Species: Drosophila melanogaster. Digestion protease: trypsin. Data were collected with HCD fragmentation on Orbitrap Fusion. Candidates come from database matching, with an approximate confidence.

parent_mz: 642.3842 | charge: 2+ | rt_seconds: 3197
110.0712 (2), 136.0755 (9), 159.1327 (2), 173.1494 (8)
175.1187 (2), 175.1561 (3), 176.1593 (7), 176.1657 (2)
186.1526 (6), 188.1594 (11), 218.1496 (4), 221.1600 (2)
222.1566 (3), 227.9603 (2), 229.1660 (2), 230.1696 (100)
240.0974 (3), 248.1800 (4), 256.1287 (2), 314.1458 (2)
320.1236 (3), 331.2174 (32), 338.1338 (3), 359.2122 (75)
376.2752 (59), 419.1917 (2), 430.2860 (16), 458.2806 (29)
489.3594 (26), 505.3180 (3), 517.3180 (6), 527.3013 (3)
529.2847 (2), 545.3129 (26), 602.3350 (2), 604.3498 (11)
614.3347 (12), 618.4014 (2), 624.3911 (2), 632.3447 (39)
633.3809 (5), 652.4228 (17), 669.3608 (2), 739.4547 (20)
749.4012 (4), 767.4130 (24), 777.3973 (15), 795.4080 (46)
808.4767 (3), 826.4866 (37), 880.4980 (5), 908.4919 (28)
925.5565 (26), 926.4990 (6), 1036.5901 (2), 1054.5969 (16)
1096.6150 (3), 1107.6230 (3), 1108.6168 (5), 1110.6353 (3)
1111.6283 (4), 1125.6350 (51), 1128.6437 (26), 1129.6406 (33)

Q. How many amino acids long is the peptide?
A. Length: 7 residues.

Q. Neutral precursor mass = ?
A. 1282.754 Da, which is the difference m/z − 1.00728 multiplied by 2.

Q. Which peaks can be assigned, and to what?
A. y1 +K[+229.1629] at 376.2752, y2 +I at 489.3594, y3 +Y at 652.4228, y4 +S at 739.4547, y5 +S at 826.4866, y6 +V at 925.5565, b1 +[+229.1629]-E at 359.2122, b2 +V at 458.2806, b3 +S at 545.3129, b4 +S at 632.3447, b5 +Y at 795.4080, b6 +I at 908.4919, y5-18 at 808.4767, b3-18 at 527.3013, b4-18 at 614.3347, b5-18 at 777.3973, a1 at 331.2174, a2 at 430.2860, a3 at 517.3180, a4 at 604.3498, a5 at 767.4130, a6 at 880.4980, precursor-18(2+) at 633.3809, int(SSY-18) at 320.1236, int(SSY) at 338.1338, immonium Y at 136.0755, whole tag at 230.1696

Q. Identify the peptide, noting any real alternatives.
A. [+229.1629]-EVSSYIK[+229.1629]
Probability correct: 99%

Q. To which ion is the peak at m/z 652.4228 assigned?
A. The ion observed at m/z 652.4228 is y3. It represents the last 3 residues (YIK), charge 1+.

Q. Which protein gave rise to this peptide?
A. Elongation factor 1-alpha 1 (eEF1alpha1, P08736), residues 173 to 179; it is shared, with other genes numbering 1.

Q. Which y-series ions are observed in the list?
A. y1, y2, y3, y4, y5 and y6.